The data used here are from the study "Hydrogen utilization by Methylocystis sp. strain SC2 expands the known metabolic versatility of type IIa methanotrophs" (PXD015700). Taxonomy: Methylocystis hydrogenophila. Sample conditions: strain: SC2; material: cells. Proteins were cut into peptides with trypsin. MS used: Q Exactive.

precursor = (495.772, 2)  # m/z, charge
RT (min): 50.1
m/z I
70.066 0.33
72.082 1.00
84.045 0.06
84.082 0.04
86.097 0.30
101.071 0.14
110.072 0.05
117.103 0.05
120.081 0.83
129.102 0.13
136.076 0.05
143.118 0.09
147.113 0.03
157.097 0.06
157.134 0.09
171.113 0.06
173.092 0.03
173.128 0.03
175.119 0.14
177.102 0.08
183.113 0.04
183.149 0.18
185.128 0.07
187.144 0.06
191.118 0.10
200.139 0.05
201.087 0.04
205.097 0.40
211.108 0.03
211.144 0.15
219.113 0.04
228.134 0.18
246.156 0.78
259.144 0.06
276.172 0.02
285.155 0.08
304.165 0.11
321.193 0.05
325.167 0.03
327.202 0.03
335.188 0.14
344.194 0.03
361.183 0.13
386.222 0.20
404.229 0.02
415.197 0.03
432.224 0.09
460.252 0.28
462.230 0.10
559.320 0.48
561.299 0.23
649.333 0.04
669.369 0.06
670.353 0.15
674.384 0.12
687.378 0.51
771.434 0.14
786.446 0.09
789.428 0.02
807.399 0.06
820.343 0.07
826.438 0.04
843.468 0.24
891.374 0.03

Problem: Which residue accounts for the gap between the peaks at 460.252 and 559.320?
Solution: Here the gap is 99.068, a match for valine (V) with its residue mass of 99.068.

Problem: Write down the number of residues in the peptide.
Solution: Length: 9 residues.

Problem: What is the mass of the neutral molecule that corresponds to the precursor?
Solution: The calculation (m/z − 1.00728) × 2 returns 989.529 Da.

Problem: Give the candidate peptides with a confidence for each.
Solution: FGVQVVDAR
Match confidence: firm

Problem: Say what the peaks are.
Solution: 72.08 V immonium, 84.05 Q-NH3 immonium, 101.07 Q immonium, 120.08 F immonium, 129.10 int. GV-CO, 157.10 int. GV, 175.12 y_1, 177.10 a_2, 200.14 int. VQ-CO, 205.10 b_2, 228.13 int. VQ, 246.16 y_2, 276.17 a_3, 285.16 int. GVQ, 304.17 b_3, 327.20 int. VQV, 335.19 y_6-H2O++, 344.19 y_6++, 361.18 y_3, 404.23 a_4, 415.20 b_4-NH3, 432.22 b_4, 460.25 y_4, 559.32 y_5, 669.37 y_6-H2O, 670.35 y_6-NH3, 687.38 y_6, 786.45 y_7, 826.44 y_8-NH3, 843.47 y_8

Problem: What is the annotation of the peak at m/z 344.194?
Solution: The ion at m/z 344.194 is y_6++, corresponding to the last 6 residues (QVVDAR), charge 2+.

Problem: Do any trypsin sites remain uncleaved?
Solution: Zero missed sites.

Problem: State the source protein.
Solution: Protein HflC (LMG27198_26030, A0A9W6GV47, Methylocystis echinoides), residues 161 to 169; the same sequence is also encoded elsewhere (other genes: 1).

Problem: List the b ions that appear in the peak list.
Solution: b2, b3 and b4.